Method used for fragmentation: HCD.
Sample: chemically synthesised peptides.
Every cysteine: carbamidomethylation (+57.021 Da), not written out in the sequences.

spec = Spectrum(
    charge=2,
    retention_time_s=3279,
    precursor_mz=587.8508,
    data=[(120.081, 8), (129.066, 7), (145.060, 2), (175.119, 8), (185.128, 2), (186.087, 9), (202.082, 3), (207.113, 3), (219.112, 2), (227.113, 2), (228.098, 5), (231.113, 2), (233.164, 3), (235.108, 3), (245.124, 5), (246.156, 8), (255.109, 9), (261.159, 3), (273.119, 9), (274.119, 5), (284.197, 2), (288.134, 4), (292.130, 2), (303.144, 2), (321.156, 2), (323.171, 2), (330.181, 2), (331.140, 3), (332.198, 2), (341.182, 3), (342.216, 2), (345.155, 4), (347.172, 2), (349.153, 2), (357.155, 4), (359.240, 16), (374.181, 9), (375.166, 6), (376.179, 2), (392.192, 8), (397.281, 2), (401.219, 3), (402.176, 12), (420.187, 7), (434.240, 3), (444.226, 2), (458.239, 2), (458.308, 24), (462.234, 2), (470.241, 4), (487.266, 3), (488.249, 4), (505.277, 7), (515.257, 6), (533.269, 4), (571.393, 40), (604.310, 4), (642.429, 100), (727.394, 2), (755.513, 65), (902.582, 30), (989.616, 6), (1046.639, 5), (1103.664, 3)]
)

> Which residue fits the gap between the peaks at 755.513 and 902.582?
Taking the difference yields 147.069, in agreement with phenylalanine (F), residue mass 147.068.

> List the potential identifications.
AGGSFLALVLAR - 0.99

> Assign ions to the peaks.
120.081 (imm F), 129.066 (b(2)), 145.060 (internal-GS), 175.119 (y(1)), 185.128 (internal-LA), 186.087 (b(3)), 202.082 (internal-GGS), 207.113 (internal-SF-CO), 233.164 (internal-FL-CO), 235.108 (internal-SF), 245.124 (a(4)), 246.156 (y(2)), 255.109 (b(4)-H2O), 261.159 (internal-FL), 273.119 (b(4)), 274.119 (internal-GSF-H2O), 284.197 (internal-ALV), 292.130 (internal-GSF), 332.198 (internal-FLA), 342.216 (y(3)-NH3), 349.153 (internal-GGSF), 359.240 (y(3)), 392.192 (a(5)), 397.281 (internal-LALV), 402.176 (b(5)-H2O), 420.187 (b(5)), 458.308 (y(4)), 505.277 (a(6)), 515.257 (b(6)-H2O), 533.269 (b(6)), 571.393 (y(5)), 604.310 (b(7)), 642.429 (y(6)), 755.513 (y(7)), 902.582 (y(8)), 989.616 (y(9)), 1046.639 (y(10)), 1103.664 (y(11))

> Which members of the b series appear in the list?
b2, b3, b4, b5, b6 and b7.

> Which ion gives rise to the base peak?
m/z 642.429 is labelled y(6), which refers to the last 6 residues (ALVLAR), charge 1+.